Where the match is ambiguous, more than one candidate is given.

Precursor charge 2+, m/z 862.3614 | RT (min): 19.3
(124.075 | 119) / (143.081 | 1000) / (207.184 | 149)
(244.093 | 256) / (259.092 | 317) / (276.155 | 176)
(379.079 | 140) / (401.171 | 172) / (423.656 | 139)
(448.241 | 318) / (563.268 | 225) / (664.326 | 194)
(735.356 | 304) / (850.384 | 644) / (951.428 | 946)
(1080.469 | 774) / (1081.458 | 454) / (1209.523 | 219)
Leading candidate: AAEENEETDATDTAEK [99%]
Modified residues: none
Formula: C67H106N18O35
Mass error: +0.8 ppm
Explained intensity: 85%
Cleavages seen: 11 of 15
Species: Toxoplasma gondii
Residues whose order the peaks leave open: T13-A14, E15-K16
Peaks accounted for:
143.081	b2
951.428	y9
1080.469	y10
850.384	y8
448.241	y4
259.092	int EE
735.356	y7
244.093	int EN
563.268	y5
1209.523	y11
664.326	y6
276.155	y2
401.171	b4

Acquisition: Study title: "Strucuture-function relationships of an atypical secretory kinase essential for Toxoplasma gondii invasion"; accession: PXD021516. Material from Toxoplasma gondii GT1 was analysed. Toxoplasma gondii tachyzoites with the rhoptry kinase RON13 knocked down were compared with parental parasites. RON4 was immunoprecipitated and analysed by mass spectrometry to study the RON complex. The study aims to show how RON13 affects phosphorylation and invasion. Proteins were proteolysed with trypsin. Instrument: Q Exactive Plus.